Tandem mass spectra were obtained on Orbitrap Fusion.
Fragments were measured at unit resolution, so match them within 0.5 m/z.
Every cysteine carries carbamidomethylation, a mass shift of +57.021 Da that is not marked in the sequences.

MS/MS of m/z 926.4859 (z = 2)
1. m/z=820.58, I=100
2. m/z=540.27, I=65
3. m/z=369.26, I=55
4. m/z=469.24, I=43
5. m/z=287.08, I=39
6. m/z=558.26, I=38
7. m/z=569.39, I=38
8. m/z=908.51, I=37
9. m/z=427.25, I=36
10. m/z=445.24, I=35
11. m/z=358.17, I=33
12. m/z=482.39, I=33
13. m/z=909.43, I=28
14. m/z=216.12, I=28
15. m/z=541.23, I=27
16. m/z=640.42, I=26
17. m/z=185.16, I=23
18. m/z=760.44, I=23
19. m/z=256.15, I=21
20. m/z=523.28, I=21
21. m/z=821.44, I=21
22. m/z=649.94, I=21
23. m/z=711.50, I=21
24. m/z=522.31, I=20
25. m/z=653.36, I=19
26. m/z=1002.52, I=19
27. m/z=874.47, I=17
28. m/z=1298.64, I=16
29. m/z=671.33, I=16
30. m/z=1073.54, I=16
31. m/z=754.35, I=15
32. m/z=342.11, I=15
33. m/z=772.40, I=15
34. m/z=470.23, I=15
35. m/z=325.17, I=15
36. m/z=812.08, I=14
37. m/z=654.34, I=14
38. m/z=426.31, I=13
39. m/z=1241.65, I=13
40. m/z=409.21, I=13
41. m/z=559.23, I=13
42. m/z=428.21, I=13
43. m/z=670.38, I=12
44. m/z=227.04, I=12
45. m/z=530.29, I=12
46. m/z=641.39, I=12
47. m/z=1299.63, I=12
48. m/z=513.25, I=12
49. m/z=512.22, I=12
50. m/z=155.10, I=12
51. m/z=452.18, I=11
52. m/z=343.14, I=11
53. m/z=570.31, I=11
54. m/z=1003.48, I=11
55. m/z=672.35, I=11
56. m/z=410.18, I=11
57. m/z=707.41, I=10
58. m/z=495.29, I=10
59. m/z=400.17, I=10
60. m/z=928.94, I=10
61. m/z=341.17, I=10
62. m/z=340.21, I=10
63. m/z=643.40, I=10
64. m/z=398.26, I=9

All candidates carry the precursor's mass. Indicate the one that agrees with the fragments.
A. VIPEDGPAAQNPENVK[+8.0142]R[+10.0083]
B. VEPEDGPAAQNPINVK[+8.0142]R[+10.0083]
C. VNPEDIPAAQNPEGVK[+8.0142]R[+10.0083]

Answer: A
Matched b and y ions: 10 for A, 4 for B and 1 for C.

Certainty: almost certain
Identified fragments:
| m/z | ion |
|---|---|
| 185.16 | y1 or a2 |
| 649.94 | y12^2+ |
| 707.41 | y13^2+ |
| 760.44 | y6 |
| 820.58 | y15^2+ |
| 874.47 | y7 |
| 1002.52 | y8 |
| 1003.48 | y8 13C |
| 1073.54 | y9 |
| 1241.65 | y11 |
| 1298.64 | y12 |
| 1299.63 | y12 13C |